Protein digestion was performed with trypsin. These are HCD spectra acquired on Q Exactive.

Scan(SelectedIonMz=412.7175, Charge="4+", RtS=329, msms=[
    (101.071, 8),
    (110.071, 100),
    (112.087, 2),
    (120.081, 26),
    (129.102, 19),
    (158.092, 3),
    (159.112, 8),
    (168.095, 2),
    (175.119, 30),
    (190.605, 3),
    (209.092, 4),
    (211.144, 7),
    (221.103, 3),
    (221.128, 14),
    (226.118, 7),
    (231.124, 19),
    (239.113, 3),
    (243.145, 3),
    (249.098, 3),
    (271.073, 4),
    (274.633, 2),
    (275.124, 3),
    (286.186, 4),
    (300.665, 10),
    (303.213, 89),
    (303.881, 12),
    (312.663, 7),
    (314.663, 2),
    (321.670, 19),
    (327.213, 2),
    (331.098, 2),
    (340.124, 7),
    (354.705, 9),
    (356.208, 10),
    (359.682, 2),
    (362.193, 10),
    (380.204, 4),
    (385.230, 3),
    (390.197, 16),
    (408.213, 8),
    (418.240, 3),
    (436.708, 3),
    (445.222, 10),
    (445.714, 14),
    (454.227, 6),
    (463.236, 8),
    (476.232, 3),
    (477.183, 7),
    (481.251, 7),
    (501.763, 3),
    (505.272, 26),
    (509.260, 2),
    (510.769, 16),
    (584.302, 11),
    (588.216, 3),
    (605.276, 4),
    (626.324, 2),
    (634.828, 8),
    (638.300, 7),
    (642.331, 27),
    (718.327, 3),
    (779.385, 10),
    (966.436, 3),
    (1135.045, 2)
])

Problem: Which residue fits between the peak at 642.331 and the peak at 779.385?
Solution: gap=137.054; residue=histidine (H); residue mass=137.059

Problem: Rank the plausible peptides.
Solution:
1. NKHTFLQHHSDKR: 0.98

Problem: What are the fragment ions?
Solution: 101.071 is Imm-Q; 110.071 is Imm-H; 112.087 is Imm-R-NH3; 120.081 is Imm-F; 158.092 is y1-NH3; 175.119 is y1; 190.605 is b3^2+; 221.103 is internal HT-H2O; 226.118 is b2-NH3; 239.113 is internal HT; 243.145 is b2; 275.124 is internal HH; 286.186 is y2-NH3; 303.213 is y2; 312.663 is y5-H2O^2+; 314.663 is b5^2+; 321.670 is y5^2+; 340.124 is internal HSD; 362.193 is b3-H2O; 380.204 is b3; 390.197 is y6^2+; 408.213 is prec-H2O^4+; 418.240 is y3; 445.222 is y7-H2O^2+; 445.714 is y7-NH3^2+; 454.227 is y7^2+; 463.236 is b4-H2O; 477.183 is internal HHSD; 481.251 is b4; 501.763 is y8-H2O^2+; 505.272 is y4; 510.769 is y8^2+; 584.302 is y9^2+; 634.828 is y10^2+; 642.331 is y5; 779.385 is y6